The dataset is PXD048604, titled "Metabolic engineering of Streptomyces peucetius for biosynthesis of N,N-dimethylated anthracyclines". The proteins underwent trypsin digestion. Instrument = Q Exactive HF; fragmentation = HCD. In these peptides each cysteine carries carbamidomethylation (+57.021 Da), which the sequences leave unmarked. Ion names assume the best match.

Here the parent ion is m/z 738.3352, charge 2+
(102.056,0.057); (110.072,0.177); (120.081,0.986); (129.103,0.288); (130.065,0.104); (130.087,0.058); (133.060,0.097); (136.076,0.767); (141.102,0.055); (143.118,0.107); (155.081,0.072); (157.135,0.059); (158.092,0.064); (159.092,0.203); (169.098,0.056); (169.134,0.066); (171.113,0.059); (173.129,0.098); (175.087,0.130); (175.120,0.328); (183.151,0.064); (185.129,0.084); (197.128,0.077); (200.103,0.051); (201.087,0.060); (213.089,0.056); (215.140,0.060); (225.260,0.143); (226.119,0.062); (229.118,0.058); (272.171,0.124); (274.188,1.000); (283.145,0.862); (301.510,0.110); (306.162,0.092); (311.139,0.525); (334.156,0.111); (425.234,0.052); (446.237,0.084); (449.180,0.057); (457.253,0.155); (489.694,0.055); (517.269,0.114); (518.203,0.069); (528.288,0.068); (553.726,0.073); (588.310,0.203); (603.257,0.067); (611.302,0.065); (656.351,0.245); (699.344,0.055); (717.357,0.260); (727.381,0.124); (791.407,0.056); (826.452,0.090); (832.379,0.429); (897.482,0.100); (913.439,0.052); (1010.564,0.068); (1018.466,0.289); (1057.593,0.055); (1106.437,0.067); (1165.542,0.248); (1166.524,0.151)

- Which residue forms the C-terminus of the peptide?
  R, arginine.

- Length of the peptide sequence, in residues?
  The peptide has 12 residues.

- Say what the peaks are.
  {"Imm-E": 102.06, "Imm-F": 120.08, "Imm-Y": 136.08, "y1-NH3": 158.09, "Imm-W": 159.09, "y1": 175.12, "AAG internal": 200.10, "EA internal": 201.09, "y2": 274.19, "a2": 283.15, "FW-CO internal": 306.16, "b2": 311.14, "FW internal": 334.16, "y4": 446.24, "FWD internal": 449.18, "y5": 517.27, "y6": 588.31, "y7-H2O": 699.34, "y7": 717.36, "y8": 832.38, "y9": 1018.47, "y10": 1165.54}

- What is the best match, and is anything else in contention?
  FYFWDEAAGDVR (confidence 0.99)

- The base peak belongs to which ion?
  It is y2 at m/z 274.188: the last 2 residues (VR), charge 1+.

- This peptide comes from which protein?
  Low specificity L-threonine aldolase (OGH68_04260, A0ABY6I1B2), residues 323 to 334.

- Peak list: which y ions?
  y1, y2, y4, y5, y6, y7, y8, y9 and y10.

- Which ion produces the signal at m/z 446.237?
  Ion y4 is the peak at m/z 446.237: the last 4 residues (GDVR), charge 1+.